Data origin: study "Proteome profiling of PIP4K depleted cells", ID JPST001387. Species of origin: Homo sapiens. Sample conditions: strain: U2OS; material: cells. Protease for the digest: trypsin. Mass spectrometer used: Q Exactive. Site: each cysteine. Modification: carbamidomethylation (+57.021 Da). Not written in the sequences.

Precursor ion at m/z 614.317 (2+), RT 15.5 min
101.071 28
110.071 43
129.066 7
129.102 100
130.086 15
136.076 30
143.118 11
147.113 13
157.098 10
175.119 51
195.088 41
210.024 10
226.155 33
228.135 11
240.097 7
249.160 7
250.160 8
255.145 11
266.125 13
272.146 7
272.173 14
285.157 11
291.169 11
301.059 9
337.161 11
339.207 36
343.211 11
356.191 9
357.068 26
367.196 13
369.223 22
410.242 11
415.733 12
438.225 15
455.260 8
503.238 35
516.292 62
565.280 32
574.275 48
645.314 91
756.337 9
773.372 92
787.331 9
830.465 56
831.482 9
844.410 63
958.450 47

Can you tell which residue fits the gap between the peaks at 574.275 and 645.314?
gap=71.039; residue=alanine (A); residue mass=71.037

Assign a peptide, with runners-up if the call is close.
1. VGLNAQAACAPR, 99%

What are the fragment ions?
129.10 a2
773.37 y7
645.31 y6
844.41 y8
175.12 y1
574.28 y5
958.45 y9
503.24 y4
101.07 immonium Q
272.17 y2
367.20 b4-NH3
285.16 internal GLN
343.21 y3
228.14 internal LN
255.15 y2-NH3
157.10 b2
356.19 internal GLNA
756.34 y7-NH3
455.26 b5

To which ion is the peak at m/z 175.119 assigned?
The peak at m/z 175.119 is assigned to y1, which represents the last residue (R), charge 1+.

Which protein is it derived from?
Nestin (NES, P48681), residues 149 to 160.

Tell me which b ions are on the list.
b2 and b5.